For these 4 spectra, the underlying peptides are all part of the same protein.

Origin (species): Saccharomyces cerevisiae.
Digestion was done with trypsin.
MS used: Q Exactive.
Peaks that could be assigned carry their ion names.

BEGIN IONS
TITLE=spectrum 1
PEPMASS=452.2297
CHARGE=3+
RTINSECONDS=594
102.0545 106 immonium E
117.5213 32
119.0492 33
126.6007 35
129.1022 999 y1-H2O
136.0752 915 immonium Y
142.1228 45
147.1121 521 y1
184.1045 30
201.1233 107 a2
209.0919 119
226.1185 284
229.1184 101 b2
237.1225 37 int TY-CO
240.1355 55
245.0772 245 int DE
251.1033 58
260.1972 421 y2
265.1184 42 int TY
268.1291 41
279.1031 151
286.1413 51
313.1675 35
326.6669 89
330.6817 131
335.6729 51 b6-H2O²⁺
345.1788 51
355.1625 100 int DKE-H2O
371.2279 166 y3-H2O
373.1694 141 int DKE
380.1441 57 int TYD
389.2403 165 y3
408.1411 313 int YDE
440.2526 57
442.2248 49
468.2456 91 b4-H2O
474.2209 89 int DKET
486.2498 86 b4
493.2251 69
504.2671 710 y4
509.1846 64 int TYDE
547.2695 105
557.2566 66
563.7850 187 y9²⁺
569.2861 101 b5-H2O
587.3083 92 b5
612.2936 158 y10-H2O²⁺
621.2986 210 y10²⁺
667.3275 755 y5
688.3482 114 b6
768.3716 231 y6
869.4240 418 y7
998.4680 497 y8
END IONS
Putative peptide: LDKETTYDEIK 0.99

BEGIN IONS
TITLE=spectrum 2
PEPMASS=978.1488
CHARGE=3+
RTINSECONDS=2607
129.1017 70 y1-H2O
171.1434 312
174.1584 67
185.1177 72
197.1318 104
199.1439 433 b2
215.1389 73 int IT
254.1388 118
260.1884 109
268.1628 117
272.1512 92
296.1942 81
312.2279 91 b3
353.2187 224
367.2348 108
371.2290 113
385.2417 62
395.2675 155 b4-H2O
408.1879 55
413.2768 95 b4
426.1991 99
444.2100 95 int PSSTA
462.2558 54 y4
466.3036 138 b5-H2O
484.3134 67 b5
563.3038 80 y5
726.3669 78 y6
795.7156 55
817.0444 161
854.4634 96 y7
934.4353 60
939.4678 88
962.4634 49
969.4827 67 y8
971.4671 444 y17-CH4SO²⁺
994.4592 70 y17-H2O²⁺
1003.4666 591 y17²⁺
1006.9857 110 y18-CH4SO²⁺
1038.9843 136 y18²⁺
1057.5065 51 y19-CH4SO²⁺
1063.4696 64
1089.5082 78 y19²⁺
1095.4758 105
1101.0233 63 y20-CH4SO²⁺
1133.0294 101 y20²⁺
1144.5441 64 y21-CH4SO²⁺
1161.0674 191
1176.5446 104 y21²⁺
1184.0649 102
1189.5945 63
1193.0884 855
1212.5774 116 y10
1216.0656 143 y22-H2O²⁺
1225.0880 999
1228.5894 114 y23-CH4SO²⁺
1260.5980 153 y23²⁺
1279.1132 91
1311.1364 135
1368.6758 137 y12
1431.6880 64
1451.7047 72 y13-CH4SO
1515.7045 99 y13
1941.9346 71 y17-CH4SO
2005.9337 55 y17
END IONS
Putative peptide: VVITAPSSTAPM[Oxidation]FVM[Oxidation]GVNEDKYTSDLK 0.98

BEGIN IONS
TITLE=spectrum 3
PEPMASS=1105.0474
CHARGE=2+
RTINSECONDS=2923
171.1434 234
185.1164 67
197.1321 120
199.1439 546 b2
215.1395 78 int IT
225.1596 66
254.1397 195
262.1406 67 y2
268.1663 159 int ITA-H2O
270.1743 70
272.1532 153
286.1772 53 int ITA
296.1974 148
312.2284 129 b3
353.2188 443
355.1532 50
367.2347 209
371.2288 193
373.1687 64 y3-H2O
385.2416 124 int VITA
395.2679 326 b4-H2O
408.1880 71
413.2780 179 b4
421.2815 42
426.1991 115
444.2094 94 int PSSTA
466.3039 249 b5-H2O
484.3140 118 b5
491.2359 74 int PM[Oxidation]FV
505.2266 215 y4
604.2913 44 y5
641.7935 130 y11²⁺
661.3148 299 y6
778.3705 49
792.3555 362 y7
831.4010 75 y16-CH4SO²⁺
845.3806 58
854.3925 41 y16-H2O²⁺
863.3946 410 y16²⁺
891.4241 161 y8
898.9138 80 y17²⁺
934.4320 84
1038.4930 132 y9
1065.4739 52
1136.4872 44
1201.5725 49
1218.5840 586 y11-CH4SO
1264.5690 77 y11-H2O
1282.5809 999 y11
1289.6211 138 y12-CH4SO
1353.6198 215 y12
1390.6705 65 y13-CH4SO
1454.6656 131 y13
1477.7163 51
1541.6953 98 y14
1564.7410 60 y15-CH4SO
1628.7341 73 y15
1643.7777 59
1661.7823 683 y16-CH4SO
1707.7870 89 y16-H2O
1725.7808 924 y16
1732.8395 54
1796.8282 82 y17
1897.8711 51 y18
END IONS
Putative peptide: VVITAPSSTAPM[Oxidation]FVMGVNEDK 0.98

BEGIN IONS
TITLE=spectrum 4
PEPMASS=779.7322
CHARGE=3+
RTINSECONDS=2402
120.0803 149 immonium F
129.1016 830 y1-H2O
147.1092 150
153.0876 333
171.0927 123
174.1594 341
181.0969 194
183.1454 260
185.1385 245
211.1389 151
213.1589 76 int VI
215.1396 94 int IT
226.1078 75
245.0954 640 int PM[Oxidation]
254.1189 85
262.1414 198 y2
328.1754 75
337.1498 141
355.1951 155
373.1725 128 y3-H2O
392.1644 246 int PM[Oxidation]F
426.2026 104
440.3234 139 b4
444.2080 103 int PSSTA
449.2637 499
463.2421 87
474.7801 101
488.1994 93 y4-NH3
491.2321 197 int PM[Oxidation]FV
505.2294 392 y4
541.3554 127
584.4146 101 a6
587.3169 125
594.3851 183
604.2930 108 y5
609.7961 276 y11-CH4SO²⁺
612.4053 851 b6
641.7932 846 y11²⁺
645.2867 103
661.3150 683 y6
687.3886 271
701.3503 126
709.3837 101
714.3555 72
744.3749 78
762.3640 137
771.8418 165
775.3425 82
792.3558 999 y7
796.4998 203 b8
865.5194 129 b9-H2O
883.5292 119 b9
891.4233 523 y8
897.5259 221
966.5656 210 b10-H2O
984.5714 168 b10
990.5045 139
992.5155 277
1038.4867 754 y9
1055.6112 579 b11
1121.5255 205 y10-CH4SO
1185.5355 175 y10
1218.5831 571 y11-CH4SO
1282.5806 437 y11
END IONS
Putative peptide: KVVITAPSSTAPM[Oxidation]FVMGVNEDK 0.99

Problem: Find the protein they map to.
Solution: Glyceraldehyde-3-phosphate dehydrogenase (TDH3, A6ZUK2).

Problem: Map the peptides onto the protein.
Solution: KVVITAPSSTAPMFVMGVNEDK (116-137), VVITAPSSTAPMFVMGVNEDK (117-137), VVITAPSSTAPMFVMGVNEDKYTSDLK (117-143), LDKETTYDEIK (247-257).

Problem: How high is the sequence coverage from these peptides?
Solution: The sequence coverage is 39 of 332 residues, equal to 12%.